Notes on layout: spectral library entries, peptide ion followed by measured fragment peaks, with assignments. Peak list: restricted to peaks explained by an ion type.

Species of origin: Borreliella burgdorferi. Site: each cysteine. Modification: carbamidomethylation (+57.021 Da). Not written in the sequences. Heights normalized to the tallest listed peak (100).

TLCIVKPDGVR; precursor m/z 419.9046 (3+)
187.1444 100.0 <a2>
543.2897 85.7 <y5>
246.1275 66.8 <int LC-CO>
770.4529 53.9 <y7>
671.3846 38.1 <y6>
331.2096 37.9 <y3>
274.1225 32.7 <int LC>
522.2880 26.2 <y9 2+>
133.0433 13.2 <imm(C(cam))>
215.1394 10.3 <b2>
175.1192 9.6 <y1>
336.1962 8.3 <y6 2+>
228.1711 7.8 <int VK>
446.2368 6.7 <y4>
373.1905 5.7 <int CIV>
883.5364 5.7 <y8>
272.1488 5.2 <y5 2+>
442.2726 4.4 <y8 2+>
387.2062 3.9 <int LCI>
526.2635 3.7 <y5-NH3>
375.1699 3.6 <b3>
341.1828 3.1 <int KPD>
197.1287 2.8 <b2-H2O>
578.8292 2.7 <y10 2+>
369.1771 2.6 <int PDGV>
753.4299 2.4 <y7-NH3>
513.2825 2.4 <y9-H2O 2+>
385.7303 2.3 <y7 2+>
Confidence in the match: almost certain